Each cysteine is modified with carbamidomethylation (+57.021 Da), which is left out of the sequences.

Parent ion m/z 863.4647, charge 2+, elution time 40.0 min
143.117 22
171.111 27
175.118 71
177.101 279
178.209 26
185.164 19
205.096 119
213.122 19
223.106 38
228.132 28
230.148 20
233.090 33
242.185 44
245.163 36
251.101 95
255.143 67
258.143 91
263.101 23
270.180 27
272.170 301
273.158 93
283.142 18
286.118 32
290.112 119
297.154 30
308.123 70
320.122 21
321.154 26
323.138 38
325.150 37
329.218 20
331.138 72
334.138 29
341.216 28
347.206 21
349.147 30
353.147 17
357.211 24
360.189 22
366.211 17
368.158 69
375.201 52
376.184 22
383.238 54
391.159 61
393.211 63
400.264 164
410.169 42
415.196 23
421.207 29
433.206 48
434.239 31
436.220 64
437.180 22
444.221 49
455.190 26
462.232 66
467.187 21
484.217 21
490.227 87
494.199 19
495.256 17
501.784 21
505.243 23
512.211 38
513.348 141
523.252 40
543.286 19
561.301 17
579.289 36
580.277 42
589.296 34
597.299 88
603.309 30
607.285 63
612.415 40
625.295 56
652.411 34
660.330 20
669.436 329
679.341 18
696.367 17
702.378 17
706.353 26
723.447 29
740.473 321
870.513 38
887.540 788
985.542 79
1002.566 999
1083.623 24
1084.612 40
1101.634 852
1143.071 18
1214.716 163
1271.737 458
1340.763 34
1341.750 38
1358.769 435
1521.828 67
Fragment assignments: [(143.117, "int(GL-CO)"), (171.111, "int(GL)"), (175.118, "y1"), (177.101, "a2"), (205.096, "b2"), (223.106, "int(YS-CO)"), (228.132, "int(AGV)"), (233.090, "int(YS-H2O)"), (242.185, "int(IK)"), (251.101, "int(YS)"), (255.143, "y2-NH3"), (258.143, "int(SGL)"), (263.101, "int(DF)"), (270.180, "int(GLV)"), (272.170, "y2"), (290.112, "int(YSG-H2O)"), (308.123, "int(YSG)"), (334.138, "int(DFA)"), (341.216, "int(AGVI)"), (357.211, "int(SGLV)"), (368.158, "b3"), (375.201, "int(FAGV)"), (383.238, "y3-NH3"), (391.159, "int(DFAG)"), (400.264, "y3"), (421.207, "int(YSGL)"), (433.206, "int(VDFA)"), (437.180, "b4-H2O"), (455.190, "b4"), (484.217, "a5"), (494.199, "b5-H2O"), (501.784, "y9^2+"), (512.211, "b5"), (513.348, "y4"), (597.299, "a6"), (607.285, "b6-H2O"), (612.415, "y5"), (625.295, "b6"), (652.411, "y6-NH3"), (669.436, "y6"), (706.353, "b7-H2O"), (723.447, "y7-NH3"), (740.473, "y7"), (870.513, "y8-NH3"), (887.540, "y8"), (985.542, "y9-NH3"), (1002.566, "y9"), (1083.623, "y10-H2O"), (1084.612, "y10-NH3"), (1101.634, "y10"), (1214.716, "y11"), (1271.737, "y12"), (1340.763, "y13-H2O"), (1341.750, "y13-NH3"), (1358.769, "y13"), (1521.828, "y14")]
ID: GFYSGLVDFAGVIKPR (99%)
Modifications: none; Elemental formula: C82H124N20O21; Mass error: -5.9 ppm; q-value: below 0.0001; Protein: Candidate beta-glycosidase Glycoside hydrolase family 2 (Fjoh_3111, A5FF86); Position in protein: 572-587

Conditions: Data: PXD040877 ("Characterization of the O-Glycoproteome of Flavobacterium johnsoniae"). The sample is from Flavobacterium johnsoniae UW101. The sample: strain: UW101; material: soluble fraction; extract: SDS-PAGE gel bands, trypsin digest. Proteins were digested with trypsin. Which instrument? Orbitrap Fusion Lumos.